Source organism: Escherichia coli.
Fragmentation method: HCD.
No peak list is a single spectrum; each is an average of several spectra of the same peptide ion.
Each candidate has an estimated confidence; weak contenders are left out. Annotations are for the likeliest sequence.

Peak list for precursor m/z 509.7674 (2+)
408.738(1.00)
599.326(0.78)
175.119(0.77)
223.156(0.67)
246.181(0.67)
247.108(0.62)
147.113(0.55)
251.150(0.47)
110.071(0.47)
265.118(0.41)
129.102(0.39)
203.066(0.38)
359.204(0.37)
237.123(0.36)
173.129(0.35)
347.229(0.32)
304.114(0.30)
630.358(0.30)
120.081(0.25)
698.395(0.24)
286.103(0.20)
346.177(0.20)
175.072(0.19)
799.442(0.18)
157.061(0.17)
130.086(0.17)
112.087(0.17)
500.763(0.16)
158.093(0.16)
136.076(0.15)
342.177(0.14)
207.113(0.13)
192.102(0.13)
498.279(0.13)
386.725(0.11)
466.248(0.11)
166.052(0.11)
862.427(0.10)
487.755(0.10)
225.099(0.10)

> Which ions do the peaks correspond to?
175.119 → y1 +R
359.204 → y3 +PS
408.738 → y7++
466.248 → y8++ +D
203.066 → b2 +SD
304.114 → b3 +T
158.093 → y1-NH3
342.177 → y3-NH3
498.279 → y4-NH3
599.326 → y5-NH3
698.395 → y6-NH3
799.442 → y7-NH3
286.103 → b3-H2O
175.072 → a2
500.763 → precursor-H2O++
112.087 → imm R-NH3

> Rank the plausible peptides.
{"SDTVTRPSR": "almost certain"}

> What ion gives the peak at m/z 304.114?
Assignment for m/z 304.114: b3, i.e. the first 3 residues (SDT), charge 1+.

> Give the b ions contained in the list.
b2 and b3.